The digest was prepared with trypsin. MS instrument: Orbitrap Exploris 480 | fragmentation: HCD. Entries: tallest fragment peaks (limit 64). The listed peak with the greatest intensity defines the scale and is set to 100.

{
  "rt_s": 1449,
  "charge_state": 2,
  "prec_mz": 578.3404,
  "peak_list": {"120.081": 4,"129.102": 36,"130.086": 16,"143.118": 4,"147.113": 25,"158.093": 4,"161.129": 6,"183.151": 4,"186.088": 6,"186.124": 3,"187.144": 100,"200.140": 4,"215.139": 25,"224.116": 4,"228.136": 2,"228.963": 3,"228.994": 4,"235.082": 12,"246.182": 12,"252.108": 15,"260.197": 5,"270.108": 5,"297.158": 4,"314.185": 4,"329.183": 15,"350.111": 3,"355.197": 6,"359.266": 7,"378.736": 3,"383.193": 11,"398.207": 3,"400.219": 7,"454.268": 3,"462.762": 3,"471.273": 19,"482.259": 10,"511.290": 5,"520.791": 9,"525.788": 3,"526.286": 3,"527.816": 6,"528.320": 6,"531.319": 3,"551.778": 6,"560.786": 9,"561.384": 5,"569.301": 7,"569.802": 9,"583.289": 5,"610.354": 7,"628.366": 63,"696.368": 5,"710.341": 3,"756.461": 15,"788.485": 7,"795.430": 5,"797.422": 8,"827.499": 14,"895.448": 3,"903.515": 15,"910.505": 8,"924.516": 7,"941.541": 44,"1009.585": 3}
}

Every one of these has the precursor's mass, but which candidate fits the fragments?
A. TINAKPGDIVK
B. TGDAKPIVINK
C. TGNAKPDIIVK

The answer is A.

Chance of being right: 0.99
Peak annotations:
* 129.102 = y1-H2O
* 130.086 = y1-NH3
* 147.113 = y1
* 158.093 = int(NA-CO)
* 186.088 = int(NA)
* 187.144 = a2
* 200.140 = int(AK)
* 215.139 = b2
* 228.136 = int(IN)
* 246.182 = y2
* 270.108 = int(PGD)
* 314.185 = int(NAK)
* 329.183 = b3
* 359.266 = y3
* 378.736 = y7++
* 383.193 = b4-NH3
* 400.219 = b4
* 462.762 = y9-NH3++
* 471.273 = y9++
* 482.259 = int(PGDIV)
* 511.290 = b5-NH3
* 527.816 = y10++
* 528.320 = b5
* 531.319 = y5
* 610.354 = y6-H2O
* 628.366 = y6
* 756.461 = y7
* 797.422 = b8
* 827.499 = y8
* 910.505 = b9
* 924.516 = y9-NH3
* 941.541 = y9